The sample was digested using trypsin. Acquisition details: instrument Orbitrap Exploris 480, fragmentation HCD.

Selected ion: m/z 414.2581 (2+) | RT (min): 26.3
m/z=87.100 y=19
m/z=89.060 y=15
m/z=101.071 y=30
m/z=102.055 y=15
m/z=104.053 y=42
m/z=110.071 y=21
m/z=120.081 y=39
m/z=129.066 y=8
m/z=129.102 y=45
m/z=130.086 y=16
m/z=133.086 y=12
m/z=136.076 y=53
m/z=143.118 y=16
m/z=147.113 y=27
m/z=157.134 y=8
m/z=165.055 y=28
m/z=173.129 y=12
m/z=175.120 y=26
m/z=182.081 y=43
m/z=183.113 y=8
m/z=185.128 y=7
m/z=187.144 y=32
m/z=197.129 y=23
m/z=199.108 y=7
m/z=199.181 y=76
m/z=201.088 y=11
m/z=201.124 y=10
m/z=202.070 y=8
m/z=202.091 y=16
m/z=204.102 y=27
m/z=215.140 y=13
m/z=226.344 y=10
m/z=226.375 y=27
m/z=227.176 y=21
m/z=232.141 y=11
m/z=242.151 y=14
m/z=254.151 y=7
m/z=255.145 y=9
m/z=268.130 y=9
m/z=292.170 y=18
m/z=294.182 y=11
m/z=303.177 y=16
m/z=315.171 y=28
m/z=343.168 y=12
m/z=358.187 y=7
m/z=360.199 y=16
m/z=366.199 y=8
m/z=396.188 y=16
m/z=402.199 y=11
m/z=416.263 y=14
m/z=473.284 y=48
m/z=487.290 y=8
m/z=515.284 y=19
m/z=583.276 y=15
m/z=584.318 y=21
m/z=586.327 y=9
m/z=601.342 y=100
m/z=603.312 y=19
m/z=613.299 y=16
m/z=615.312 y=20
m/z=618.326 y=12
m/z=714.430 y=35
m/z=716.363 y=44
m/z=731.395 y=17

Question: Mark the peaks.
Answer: 175.120 -> y1 +R | 232.141 -> y2 +G | 360.199 -> y3 +Q | 473.284 -> y4 +L | 601.342 -> y5 +Q | 714.430 -> y6 +L | 227.176 -> b2 +IL | 584.318 -> y5-17 | 199.181 -> a2 | 101.071 -> immonium Q

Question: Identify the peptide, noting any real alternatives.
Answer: ILQLQGR
Estimated confidence: confident